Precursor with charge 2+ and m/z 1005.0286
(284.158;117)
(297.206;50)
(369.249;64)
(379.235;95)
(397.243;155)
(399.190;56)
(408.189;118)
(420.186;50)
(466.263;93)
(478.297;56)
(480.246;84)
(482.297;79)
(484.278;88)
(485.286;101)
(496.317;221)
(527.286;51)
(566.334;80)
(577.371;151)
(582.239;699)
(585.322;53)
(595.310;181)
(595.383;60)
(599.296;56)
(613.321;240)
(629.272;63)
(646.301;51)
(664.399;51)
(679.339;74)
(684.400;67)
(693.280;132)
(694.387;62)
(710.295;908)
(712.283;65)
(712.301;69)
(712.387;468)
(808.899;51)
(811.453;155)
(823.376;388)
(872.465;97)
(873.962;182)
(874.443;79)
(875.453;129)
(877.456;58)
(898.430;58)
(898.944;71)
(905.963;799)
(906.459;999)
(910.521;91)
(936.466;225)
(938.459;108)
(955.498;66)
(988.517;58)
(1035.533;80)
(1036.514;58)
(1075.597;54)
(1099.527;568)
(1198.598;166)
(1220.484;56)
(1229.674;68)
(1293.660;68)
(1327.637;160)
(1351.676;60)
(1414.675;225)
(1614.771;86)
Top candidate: VVPVSLSEVYLLQC(pam)NM(ox)K
Est. probability: 0.99
Alternative assignments: none close
Molecular formula: C89H149N21O27S2 | Error: +2.6 ppm | Share of listed intensity explained: 69% | Bonds covered: 13 of 16 | From protein: Protein TANC2 (TANC2, Q9HCD6) | Position in protein: 678-694 | Species: Homo sapiens
Fragment assignments: 284.158 -> internal-PVS; 397.243 -> internal-PVSL; 408.189 -> y3; 482.297 -> b5; 484.278 -> internal-PVSLS; 577.371 -> b6-18; 582.239 -> y4; 595.383 -> b6; 613.321 -> internal-PVSLSE; 646.301 -> y5-64; 664.399 -> b7-18; 693.280 -> y5-17; 710.295 -> y5; 811.453 -> b8; 823.376 -> y6; 872.465 -> y7-64; 873.962 -> y15-64^2; 905.963 -> y15^2; 906.459 -> y15^2 13C; 910.521 -> b9; 936.466 -> y7; 955.498 -> y16^2; 1035.533 -> y8-64; 1099.527 -> y8; 1198.598 -> y9; 1327.637 -> y10; 1414.675 -> y11; 1614.771 -> y13

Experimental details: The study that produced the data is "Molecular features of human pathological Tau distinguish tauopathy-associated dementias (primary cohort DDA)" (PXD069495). Taxon: Homo sapiens. Experimental condition: material: cerebral cortex; clinical group: chronic traumatic encephalopathy; extract: sarkosyl-insoluble fraction. Digestion of the proteins employed trypsin. The experiment used timsTOF Pro as its mass spectrometer.